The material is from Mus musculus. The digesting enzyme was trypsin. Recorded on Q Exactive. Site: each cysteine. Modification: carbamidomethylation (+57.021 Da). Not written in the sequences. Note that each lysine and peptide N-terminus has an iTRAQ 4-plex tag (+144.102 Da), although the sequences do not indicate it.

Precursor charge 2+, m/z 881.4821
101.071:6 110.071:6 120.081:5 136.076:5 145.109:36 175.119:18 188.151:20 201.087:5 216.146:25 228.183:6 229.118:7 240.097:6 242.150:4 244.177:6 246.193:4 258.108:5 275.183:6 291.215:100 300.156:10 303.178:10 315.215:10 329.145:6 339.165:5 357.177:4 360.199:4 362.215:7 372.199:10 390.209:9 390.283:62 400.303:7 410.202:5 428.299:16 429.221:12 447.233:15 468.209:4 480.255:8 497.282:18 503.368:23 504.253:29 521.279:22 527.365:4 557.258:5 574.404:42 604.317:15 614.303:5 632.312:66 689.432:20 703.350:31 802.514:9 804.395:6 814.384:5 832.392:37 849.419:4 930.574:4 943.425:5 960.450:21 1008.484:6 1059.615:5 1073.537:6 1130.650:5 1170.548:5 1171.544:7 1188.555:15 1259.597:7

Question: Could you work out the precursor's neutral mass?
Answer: The neutral mass is 1760.950 Da, from (m/z − 1.00728) × 2.

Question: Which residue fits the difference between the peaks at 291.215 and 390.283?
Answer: It works out to 99.068, which fits valine (V) (residue mass 99.068).

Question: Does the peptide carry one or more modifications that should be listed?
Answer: No modification to report.

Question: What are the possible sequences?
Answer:
- ASSGGQAEQLDALVK - 99%

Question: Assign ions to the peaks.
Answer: 101.071 [immonium Q], 145.109 [tag ion], 188.151 [a1], 201.087 [int AE], 216.146 [b1], 229.118 [int LD], 240.097 [int EQ-H2O], 242.150 [int QL], 258.108 [int EQ], 275.183 [a2], 291.215 [y1], 300.156 [int LDA], 303.178 [b2], 329.145 [int QAE], 357.177 [int QLD], 362.215 [a3], 372.199 [b3-H2O], 390.209 [b3], 390.283 [y2], 429.221 [b4-H2O], 447.233 [b4], 503.368 [y3], 504.253 [b5], 574.404 [y4], 604.317 [a6], 614.303 [b6-H2O], 632.312 [b6], 689.432 [y5], 703.350 [b7], 802.514 [y6], 804.395 [a8], 814.384 [b8-H2O], 832.392 [b8], 930.574 [y7], 943.425 [b9-NH3], 960.450 [b9], 1059.615 [y8], 1073.537 [b10], 1130.650 [y9], 1170.548 [b11-H2O], 1171.544 [b11-NH3], 1188.555 [b11], 1259.597 [b12]